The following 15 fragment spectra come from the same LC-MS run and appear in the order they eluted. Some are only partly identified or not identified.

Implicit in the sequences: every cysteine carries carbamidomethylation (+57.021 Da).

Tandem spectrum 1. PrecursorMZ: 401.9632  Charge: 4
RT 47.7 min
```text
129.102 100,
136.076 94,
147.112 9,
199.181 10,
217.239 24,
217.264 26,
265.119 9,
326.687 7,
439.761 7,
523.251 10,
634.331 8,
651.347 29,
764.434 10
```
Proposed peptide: GSKYEYLIKDFNK, fairly high, 90%
Peak assignments: 129.102 is y1-H2O, 136.076 is imm(Y), 147.112 is y1, 523.251 is y4, 634.331 is y5-NH3, 651.347 is y5, 764.434 is y6

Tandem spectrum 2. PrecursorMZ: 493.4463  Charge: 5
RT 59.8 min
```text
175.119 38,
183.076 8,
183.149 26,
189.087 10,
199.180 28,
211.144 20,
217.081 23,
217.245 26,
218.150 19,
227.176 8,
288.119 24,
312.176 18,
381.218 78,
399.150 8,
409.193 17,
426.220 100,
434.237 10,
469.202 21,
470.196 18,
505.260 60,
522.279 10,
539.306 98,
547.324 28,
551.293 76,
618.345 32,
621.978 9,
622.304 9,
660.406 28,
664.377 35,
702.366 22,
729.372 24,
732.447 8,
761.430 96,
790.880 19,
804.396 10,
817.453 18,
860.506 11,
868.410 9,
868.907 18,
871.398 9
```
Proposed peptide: QASEAIKEEAERAGQYYINHR, fairly high, 90%
Peak assignments: 175.119 is y1, 183.076 is b2-NH3, 288.119 is int. ASE, 312.176 is y2, 399.150 is b4-NH3, 409.193 is y3-NH3, 426.220 is y3, 469.202 is b5-H2O, 522.279 is y4-NH3, 539.306 is y4, 621.978 is y15^3, 702.366 is y5, 790.880 is b15-H2O^2, 868.410 is y14^2, 868.907 is y14^2 isotope

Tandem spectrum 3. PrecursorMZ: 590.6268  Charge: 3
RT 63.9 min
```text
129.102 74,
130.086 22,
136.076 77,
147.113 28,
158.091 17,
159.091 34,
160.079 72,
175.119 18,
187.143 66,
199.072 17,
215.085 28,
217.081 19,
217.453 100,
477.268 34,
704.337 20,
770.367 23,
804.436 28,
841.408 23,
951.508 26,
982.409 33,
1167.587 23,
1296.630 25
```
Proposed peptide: MTLQESEFDLVKSDK, fairly high, 90%
Peak assignments: 129.102 is y1-H2O, 130.086 is y1-NH3, 147.113 is y1, 215.085 is b2-H2O, 477.268 is y4, 704.337 is y12-NH3^2, 804.436 is y7, 951.508 is y8, 1167.587 is y10, 1296.630 is y11

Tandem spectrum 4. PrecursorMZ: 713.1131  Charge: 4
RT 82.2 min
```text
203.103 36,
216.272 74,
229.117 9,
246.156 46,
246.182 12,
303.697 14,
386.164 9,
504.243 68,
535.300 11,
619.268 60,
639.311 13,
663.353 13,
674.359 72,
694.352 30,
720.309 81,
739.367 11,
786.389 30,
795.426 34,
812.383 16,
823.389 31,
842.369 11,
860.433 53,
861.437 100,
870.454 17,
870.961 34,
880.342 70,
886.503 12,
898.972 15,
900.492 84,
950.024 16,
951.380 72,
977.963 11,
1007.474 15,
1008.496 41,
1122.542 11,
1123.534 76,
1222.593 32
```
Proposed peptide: AVLNHQGFDAGPLRLPLVACTDEEAR, fairly high, 90%
Peak assignments: 246.156 is y2, 504.243 is y4, 535.300 is b5, 619.268 is y5, 663.353 is b6, 720.309 is y6, 795.426 is b15^2, 861.437 is y15-H2O^2, 870.454 is y15^2, 870.961 is y15^2 isotope, 880.342 is y7, 898.972 is y16^2, 900.492 is b17^2, 950.024 is b18^2, 951.380 is y8

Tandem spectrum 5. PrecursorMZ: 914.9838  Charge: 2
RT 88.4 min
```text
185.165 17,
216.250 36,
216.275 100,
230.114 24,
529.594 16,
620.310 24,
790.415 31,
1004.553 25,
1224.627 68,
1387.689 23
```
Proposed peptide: LVTQYGYTLGISPNFR, fairly high, 90%
Peak assignments: 185.165 is a2, 230.114 is int. TQ, 620.310 is y5, 790.415 is y7, 1004.553 is y9, 1224.627 is y11, 1387.689 is y12

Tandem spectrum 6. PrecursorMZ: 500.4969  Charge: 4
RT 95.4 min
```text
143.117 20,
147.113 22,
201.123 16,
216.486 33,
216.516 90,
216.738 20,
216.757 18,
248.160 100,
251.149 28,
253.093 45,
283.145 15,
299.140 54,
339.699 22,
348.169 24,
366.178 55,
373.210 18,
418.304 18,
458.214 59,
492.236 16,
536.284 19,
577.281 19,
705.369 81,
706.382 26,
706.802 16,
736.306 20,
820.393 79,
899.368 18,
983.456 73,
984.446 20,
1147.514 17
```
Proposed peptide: GGLLHDLFYYDWRDTK, fairly high, 90%
Peak assignments: 147.113 is y1, 248.160 is y2, 366.178 is int. LHD, 458.214 is int. DWR, 492.236 is y7^2, 705.369 is y5, 706.382 is b7, 820.393 is y6, 983.456 is y7

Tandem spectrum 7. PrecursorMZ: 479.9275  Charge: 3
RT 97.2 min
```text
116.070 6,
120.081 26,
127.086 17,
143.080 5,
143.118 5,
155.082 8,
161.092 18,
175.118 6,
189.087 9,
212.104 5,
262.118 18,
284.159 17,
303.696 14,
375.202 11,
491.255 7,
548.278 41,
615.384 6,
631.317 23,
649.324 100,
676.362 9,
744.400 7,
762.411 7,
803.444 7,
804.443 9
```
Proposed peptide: TSLFNLLTGTSQR, high, 99%
Peak assignments: 120.081 is imm(F), 161.092 is a2, 175.118 is y1, 189.087 is b2, 262.118 is int. FN, 284.159 is b3-H2O, 375.202 is int. LFN, 491.255 is y4, 548.278 is y5, 631.317 is y6-H2O, 649.324 is y6, 676.362 is b6, 744.400 is y7-H2O, 762.411 is y7

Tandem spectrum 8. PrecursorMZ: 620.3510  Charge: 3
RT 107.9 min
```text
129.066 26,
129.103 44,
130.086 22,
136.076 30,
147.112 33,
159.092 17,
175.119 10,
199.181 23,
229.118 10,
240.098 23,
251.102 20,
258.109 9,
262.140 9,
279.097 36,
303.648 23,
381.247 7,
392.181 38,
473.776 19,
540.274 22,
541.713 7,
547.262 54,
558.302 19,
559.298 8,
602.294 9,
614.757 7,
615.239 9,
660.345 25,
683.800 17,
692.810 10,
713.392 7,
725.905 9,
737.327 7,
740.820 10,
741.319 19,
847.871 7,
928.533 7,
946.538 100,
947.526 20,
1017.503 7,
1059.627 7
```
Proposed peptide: [-17.0265]-QALIDYLIPMKDKLSK, fairly high, 90%
Peak assignments: 129.103 is y1-H2O, 130.086 is y1-NH3, 136.076 is imm(Y), 147.112 is y1, 392.181 is int. IDY, 473.776 is y8^2, 725.905 is y12^2, 928.533 is y8-H2O, 946.538 is y8, 1059.627 is y9
Probable second peptide in the scan: FRQDILDEIDKVHFYPAWGK (4+), giving 547.262 is b4, 558.302 is y5, 660.345 is b5, 1017.503 is b8

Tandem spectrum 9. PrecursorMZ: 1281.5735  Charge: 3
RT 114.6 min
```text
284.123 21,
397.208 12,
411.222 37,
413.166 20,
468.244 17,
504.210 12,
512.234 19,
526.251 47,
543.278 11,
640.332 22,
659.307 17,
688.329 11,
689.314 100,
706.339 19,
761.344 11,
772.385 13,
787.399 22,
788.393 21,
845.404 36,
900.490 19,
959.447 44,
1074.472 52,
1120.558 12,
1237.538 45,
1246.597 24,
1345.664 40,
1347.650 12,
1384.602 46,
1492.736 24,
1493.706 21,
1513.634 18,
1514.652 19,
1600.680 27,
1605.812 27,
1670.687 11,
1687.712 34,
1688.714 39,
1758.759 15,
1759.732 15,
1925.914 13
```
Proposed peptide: AIETAGYKPGEEVFLGFDCASSEFYDNGVYDYTK, high, 99%
Peak assignments: 284.123 is int. PGE, 397.208 is b4-H2O, 411.222 is y3, 413.166 is int. PGEE, 468.244 is b5-H2O, 512.234 is int. PGEEV, 526.251 is y4, 543.278 is b6, 659.307 is int. PGEEVF, 688.329 is b7-H2O, 689.314 is y5, 706.339 is b7, 845.404 is y7, 959.447 is y8, 1074.472 is y9, 1237.538 is y10, 1246.597 is b12, 1345.664 is b13, 1384.602 is y11, 1492.736 is b14, 1513.634 is y12, 1600.680 is y13, 1605.812 is b15, 1670.687 is y14-NH3, 1687.712 is y14, 1688.714 is y14 isotope, 1758.759 is y15

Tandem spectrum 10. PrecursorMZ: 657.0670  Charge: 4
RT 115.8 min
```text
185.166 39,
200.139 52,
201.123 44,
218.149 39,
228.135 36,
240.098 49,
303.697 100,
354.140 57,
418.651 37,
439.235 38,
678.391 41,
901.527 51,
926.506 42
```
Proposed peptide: EQNIDITHFEDDLETFKNAFAK, low, 60%
Peak assignments: 200.139 is y2-H2O, 201.123 is y2-NH3, 218.149 is y2, 228.135 is int. NI, 240.098 is b2-H2O, 354.140 is b3-H2O, 678.391 is y6, 926.506 is y8

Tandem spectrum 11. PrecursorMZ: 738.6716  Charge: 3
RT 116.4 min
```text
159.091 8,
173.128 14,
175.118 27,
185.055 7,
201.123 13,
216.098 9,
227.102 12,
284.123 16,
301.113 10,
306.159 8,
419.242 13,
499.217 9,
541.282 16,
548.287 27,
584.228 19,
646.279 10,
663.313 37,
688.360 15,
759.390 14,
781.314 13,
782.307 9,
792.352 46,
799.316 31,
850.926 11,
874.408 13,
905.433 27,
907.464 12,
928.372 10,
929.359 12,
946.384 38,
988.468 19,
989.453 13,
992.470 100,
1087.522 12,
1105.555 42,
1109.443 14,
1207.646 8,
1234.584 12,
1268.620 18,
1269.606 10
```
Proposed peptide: QGDPGESQFYLSLEDELMR, high, 99%
Peak assignments: 173.128 is int. LS-CO, 175.118 is y1, 201.123 is int. LS, 216.098 is int. SQ, 284.123 is int. PGE, 301.113 is b3, 306.159 is y2, 419.242 is y3, 499.217 is int. PGESQ, 548.287 is y4, 584.228 is b6, 646.279 is y5-NH3, 663.313 is y5, 781.314 is b8-H2O, 782.307 is b8-NH3, 792.352 is y6, 799.316 is b8, 905.433 is y7, 928.372 is b9-H2O, 929.359 is b9-NH3, 946.384 is b9, 992.470 is y8, 1105.555 is y9, 1109.443 is b10, 1268.620 is y10
Probable second peptide in the scan: NDPELGKYWASLGDGIFVNDAFGTAHR (4+), giving 541.282 is y5, 759.390 is y7, 874.408 is y8, 1087.522 is y10

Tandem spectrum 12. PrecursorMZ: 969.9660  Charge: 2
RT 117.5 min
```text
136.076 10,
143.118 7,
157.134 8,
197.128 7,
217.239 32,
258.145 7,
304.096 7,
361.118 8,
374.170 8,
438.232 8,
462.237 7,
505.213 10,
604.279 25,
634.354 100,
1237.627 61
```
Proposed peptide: GDMGIEVPFEMVPVYQK, fairly high, 90%
Peak assignments: 136.076 is imm(Y), 197.128 is int. VP, 258.145 is y2-NH3, 304.096 is b3, 361.118 is b4, 374.170 is int. PFE, 438.232 is y3, 505.213 is int. PFEM, 604.279 is int. PFEMV, 634.354 is y5, 1237.627 is y10

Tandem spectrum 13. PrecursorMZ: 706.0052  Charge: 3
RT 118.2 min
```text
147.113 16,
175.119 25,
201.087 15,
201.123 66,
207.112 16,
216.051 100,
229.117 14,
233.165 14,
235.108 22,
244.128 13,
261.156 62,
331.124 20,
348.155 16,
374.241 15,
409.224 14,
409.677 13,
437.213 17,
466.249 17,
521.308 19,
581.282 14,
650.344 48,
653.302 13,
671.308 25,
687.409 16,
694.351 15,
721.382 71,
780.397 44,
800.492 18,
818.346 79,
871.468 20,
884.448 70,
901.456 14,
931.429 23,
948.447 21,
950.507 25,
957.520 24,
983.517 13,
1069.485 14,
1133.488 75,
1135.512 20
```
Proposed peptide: DIAHSFM[+15.9949]LSDVYAEFLNK, high, 99%
Peak assignments: 147.113 is y1, 201.087 is int. AE, 201.123 is a2, 207.112 is int. SF-CO, 229.117 is b2, 235.108 is int. SF, 244.128 is y2-NH3, 261.156 is y2, 348.155 is int. M[+15.9949]LS, 374.241 is y3, 409.677 is b7^2, 437.213 is b4, 521.308 is y4, 650.344 is y5, 653.302 is b6-H2O, 671.308 is b6, 721.382 is y6, 818.346 is b7, 884.448 is y7, 931.429 is b8, 983.517 is y8, 1069.485 is b10-CH4SO, 1133.488 is b10

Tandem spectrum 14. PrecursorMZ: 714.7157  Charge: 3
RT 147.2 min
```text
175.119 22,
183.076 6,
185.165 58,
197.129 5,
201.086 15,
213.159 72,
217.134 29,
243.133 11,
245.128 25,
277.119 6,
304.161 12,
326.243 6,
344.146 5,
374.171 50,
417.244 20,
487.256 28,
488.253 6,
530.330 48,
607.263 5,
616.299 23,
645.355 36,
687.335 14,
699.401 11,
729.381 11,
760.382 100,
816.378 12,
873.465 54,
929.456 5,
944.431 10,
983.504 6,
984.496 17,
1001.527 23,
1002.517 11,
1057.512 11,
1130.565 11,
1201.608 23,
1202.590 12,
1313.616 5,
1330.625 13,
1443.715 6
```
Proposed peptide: LVIPFELEAEQIDDLLER, high, 99%
Peak assignments: 175.119 is y1, 183.076 is int. EA-H2O, 185.165 is a2, 201.086 is int. EA, 213.159 is b2, 217.134 is int. PF-CO, 243.133 is int. EL, 245.128 is int. PF, 277.119 is int. FE, 304.161 is y2, 326.243 is b3, 344.146 is int. IDD, 374.171 is int. PFE, 417.244 is y3, 487.256 is int. IPFE, 530.330 is y4, 616.299 is int. PFELE, 645.355 is y5, 687.335 is int. PFELEA, 699.401 is b6, 760.382 is y6, 873.465 is y7, 983.504 is y8-H2O, 984.496 is y8-NH3, 1001.527 is y8, 1130.565 is y9, 1201.608 is y10, 1313.616 is y11-NH3

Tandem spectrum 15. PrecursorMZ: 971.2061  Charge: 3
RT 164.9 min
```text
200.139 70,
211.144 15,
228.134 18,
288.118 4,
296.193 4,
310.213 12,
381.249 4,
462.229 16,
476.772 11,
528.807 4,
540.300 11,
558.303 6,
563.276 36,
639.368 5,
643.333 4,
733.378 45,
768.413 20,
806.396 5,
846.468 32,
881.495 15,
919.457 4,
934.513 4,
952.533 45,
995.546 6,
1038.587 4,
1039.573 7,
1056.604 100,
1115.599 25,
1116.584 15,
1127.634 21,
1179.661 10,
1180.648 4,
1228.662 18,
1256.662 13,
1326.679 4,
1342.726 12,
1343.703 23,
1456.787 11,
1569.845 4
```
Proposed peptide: NIPVITEVELAYLISEAPIIGITGSNGK, fairly high, 90%
Peak assignments: 200.139 is a2, 211.144 is int. IP, 228.134 is b2, 288.118 is int. SEA, 310.213 is int. IPV, 381.249 is int. PIIG, 462.229 is y5, 528.807 is y11^2, 540.300 is int. PVITE, 563.276 is y6, 639.368 is int. PVITEV, 733.378 is y8, 846.468 is y9, 995.546 is b9, 1038.587 is y11-H2O, 1039.573 is y11-NH3, 1056.604 is y11, 1127.634 is y12, 1179.661 is b11, 1256.662 is y13, 1326.679 is y14-NH3, 1342.726 is b12, 1343.703 is y14, 1456.787 is y15

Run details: Sample species: Streptococcus mutans serotype C. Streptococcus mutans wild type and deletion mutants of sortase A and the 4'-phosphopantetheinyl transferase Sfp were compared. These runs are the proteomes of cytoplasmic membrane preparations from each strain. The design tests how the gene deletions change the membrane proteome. Protein cleavage by trypsin. Instrument: Q Exactive HF.